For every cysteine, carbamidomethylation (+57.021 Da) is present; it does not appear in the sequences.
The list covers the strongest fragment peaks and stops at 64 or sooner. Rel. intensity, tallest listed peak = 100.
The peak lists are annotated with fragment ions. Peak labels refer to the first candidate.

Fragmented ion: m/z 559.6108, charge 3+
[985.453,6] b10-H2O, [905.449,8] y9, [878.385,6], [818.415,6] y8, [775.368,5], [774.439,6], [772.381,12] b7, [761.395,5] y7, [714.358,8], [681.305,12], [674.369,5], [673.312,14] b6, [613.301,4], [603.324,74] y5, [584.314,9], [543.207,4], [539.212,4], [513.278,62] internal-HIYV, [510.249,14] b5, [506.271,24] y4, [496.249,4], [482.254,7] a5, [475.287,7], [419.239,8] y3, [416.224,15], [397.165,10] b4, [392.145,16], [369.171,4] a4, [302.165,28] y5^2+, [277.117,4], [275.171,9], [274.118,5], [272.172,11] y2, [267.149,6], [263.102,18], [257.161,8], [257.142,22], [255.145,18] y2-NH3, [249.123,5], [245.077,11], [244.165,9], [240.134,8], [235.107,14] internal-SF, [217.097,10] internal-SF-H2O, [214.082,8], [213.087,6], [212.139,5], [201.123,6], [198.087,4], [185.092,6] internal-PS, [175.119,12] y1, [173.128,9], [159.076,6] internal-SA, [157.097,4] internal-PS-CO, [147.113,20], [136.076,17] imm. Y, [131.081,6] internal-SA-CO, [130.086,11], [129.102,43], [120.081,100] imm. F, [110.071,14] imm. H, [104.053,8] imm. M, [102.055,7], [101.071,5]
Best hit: MAGHIYVSGSAPSFPR
Chance of being right: 99%
Could also be: none
Calculated mass: 1675.8141 Da
Error: -2.1 ppm
Share of listed intensity explained: 60%
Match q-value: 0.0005
Termini: one end was not made by the enzyme
Order not fixed by the main ion series: M1-H4, S10-A11

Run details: The peptides come from proteins digested with trypsin. Acquired on Q Exactive HF-X.